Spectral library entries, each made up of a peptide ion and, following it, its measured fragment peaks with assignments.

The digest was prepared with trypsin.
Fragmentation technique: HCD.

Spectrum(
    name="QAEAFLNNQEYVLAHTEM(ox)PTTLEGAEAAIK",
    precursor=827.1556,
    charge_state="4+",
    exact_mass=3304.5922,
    peaks=[(101.071,7,"a1"),(102.055,7,"imm. E"),(110.072,22,"imm. H"),(120.081,38,"imm. F"),(129.102,22,"y1-H2O"),(130.086,8,"y1-NH3"),(136.076,61,"imm. Y"),(147.113,22,"y1"),(155.081,17),(159.092,6),(171.113,8,"internal-PT-CO"),(172.108,16,"a2"),(175.119,13),(181.097,6,"internal-PT-H2O"),(182.092,7,"b2-H2O"),(183.077,22,"b2-NH3"),(187.144,18,"internal-TL-CO"),(197.129,6,"internal-TL-H2O"),(199.107,6,"internal-PT"),(199.181,7),(200.103,24,"b2"),(201.087,31,"internal-AE"),(215.139,15,"internal-TL"),(228.134,6,"internal-LN"),(229.093,6,"internal-NN"),(230.113,7,"internal-QE-CO"),(243.109,13,"internal-NQ"),(243.134,6,"internal-LE"),(258.108,13,"internal-QE"),(260.197,14,"y2"),(264.134,22),(272.124,16,"internal-AEA"),(282.145,16),(303.657,18),(311.136,8,"b3-H2O"),(312.119,42,"b3-NH3"),(329.145,27,"b3"),(331.234,24,"y3"),(340.125,7),(355.161,8),(357.153,17,"internal-NNQ"),(372.151,6,"internal-NQE"),(382.172,19,"b4-H2O"),(383.156,61,"b4-NH3"),(400.182,34,"b4"),(402.270,26,"y4"),(486.194,6,"internal-NNQE"),(502.229,7),(515.192,8,"internal-HTEM(ox)"),(519.255,7,"a5"),(529.234,17,"b5-H2O"),(530.222,38,"b5-NH3"),(531.312,14,"y5"),(542.231,13),(547.249,23,"b5"),(552.278,6),(586.229,7),(600.829,6,"y12(2+)"),(602.349,13,"y6"),(642.318,22,"b6-H2O"),(659.373,100,"y7"),(699.312,20),(712.336,19),(715.316,6),(756.852,9),(770.402,20,"y8-H2O"),(774.378,14,"b7"),(788.416,90,"y8"),(790.701,8),(798.382,17),(818.387,16),(823.370,15),(840.404,8),(857.921,6,"y16(2+)"),(882.378,7),(884.441,6,"y17-H2O(2+)"),(901.497,46,"y9"),(939.458,6),(949.981,8,"y18(2+)"),(950.476,16,"y18(2+) iso1"),(961.445,17),(962.441,24),(967.507,7),(1002.551,51,"y10"),(1010.498,14),(1044.549,6),(1044.973,8,"b18-NH3(2+)"),(1053.491,8,"b18(2+)"),(1072.039,6,"y20-H2O(2+)"),(1081.549,27),(1104.579,6),(1127.512,6,"b10-H2O"),(1128.506,6,"b10-NH3"),(1136.566,7,"y21-H2O(2+)"),(1138.059,6),(1145.538,17),(1146.567,8),(1195.573,6),(1200.651,37,"y12"),(1332.583,8)]
)
ID confidence: 0.99